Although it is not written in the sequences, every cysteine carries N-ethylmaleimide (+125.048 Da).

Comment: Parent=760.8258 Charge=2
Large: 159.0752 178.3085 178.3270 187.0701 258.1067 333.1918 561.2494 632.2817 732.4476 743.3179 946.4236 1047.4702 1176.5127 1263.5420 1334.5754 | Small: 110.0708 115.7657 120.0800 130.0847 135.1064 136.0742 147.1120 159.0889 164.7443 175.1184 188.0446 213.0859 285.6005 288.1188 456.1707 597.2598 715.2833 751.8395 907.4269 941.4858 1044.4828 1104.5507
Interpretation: DAASETWQACWK (confidence 99%)
Mods: only the fixed ones
Formula: C67H93N17O22S
Calculated mass: 1519.6402 Da
Mass error: -2.1 ppm
Explained intensity: 68%
Backbone bonds with an ion: 9 of 11
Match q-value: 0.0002
Observed mass: 1519.637 Da
Marked peaks: 147.1120: y1 +K; 333.1918: y2 +W; 561.2494: y3 +C; 632.2817: y4 +A; 946.4236: y6 +WQ; 1047.4702: y7 +T; 1176.5127: y8 +E; 1263.5420: y9 +S; 1334.5754: y10 +A; 187.0701: b2 +DA; 258.1067: b3 +A; 130.0847: y1-NH3; 743.3179: y5-NH3; 456.1707: b5-H2O; 159.0752: a2; 288.1188: int. ASE; 159.0889: imm. W

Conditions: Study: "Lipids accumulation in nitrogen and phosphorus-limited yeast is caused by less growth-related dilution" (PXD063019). Species in the dataset: Yarrowia lipolytica and Rhodotorula toruloides. The sample: strain: IFO0880; material: cells; method: label-free data-dependent acquisition, Orbitrap Fusion Lumos. The enzyme used for digestion was trypsin. Precursor fragmentation: HCD.